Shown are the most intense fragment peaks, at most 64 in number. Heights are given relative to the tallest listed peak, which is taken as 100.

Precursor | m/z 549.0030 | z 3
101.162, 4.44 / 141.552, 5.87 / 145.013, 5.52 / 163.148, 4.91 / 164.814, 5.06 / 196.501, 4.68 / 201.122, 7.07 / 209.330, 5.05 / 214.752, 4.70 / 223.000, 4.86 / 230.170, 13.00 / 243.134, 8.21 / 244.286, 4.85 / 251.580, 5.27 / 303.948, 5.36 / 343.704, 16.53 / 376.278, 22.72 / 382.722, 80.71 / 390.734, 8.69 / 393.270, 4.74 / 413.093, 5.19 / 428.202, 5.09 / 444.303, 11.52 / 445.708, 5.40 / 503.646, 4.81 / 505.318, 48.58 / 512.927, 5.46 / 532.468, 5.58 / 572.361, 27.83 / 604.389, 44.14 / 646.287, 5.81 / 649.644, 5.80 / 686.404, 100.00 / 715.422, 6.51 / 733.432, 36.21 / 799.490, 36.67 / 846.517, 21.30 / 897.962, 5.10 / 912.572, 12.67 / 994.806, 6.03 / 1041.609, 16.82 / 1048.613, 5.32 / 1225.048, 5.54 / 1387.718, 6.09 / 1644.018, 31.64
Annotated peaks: y1 at 376.278 | y2 at 505.318 | y3 at 604.389 | y4 at 733.432 | y5 at 846.517 | b2 at 444.303 | b3 at 572.361 | b4 at 686.404 | b5 at 799.490 | b6 at 912.572 | b7 at 1041.609 | y4-H2O at 715.422 | int(LE) at 243.134 | intact tag at 230.170
Best hit: (tmt)-TLQNILEVEK(tmt)
Assignment confidence: 99%
Modified residues: a TMT 6/10/11-plex tag on the N-terminus and a TMT 6/10/11-plex tag on K10; Calculated monoisotopic mass: 1643.9864 Da; Precursor error: +0.5 ppm; Explained intensity: 59%; Bond coverage: 8 of 9; Taxon: Mus musculus; Precursor neutral mass: 1643.987 Da; Residues the ladder does not order: T1-L2

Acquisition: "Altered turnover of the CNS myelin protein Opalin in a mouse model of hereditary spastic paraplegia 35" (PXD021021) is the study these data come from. This one is from Mus musculus. Conditions of this sample: material: brain myelin; mixed conditions: wild type and FA2H knockout at 6, 13 and 17 months. The proteins were cleaved with trypsin. MS used: LTQ Orbitrap Velos. The peak lists were processed by MaxQuant, which moves fragments of known charge to their 1+ m/z.